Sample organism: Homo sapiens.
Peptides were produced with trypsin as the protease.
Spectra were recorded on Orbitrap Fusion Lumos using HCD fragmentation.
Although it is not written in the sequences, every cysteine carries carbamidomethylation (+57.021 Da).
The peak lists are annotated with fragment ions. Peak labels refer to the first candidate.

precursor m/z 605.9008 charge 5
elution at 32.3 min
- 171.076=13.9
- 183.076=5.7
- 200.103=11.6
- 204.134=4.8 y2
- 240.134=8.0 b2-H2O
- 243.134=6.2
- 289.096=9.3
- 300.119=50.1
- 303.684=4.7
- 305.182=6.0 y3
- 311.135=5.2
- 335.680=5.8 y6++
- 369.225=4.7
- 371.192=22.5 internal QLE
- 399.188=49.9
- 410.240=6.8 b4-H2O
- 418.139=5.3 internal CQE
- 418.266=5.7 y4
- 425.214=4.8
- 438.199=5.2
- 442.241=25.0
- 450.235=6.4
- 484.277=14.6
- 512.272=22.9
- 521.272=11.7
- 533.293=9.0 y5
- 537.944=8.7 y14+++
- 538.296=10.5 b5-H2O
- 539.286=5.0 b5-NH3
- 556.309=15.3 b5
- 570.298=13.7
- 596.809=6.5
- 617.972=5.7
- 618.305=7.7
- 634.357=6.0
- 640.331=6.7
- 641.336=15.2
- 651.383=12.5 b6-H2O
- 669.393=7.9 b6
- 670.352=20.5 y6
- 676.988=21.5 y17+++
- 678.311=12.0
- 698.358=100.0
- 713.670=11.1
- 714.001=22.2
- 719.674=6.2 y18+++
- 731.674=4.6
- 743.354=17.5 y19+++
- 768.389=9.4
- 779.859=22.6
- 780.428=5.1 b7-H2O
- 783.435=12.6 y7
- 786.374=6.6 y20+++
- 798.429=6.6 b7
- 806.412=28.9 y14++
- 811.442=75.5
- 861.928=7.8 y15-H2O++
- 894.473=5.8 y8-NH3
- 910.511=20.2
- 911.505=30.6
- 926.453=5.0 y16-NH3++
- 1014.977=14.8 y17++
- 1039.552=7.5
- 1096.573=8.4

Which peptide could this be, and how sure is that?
{"EKVAQLEAQCQEPCKDTVQIHDITGK": 0.99}

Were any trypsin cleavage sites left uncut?
2 (after K2 and K15).

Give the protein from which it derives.
Fibrinogen gamma chain (FGG, P02679), residues 152 to 177.

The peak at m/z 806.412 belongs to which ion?
Peak m/z 806.412 -> y14++: the last 14 residues (PCKDTVQIHDITGK), charge 2+.

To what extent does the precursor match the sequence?
The error is +1.0 ppm, given a calculated m/z of 605.9002.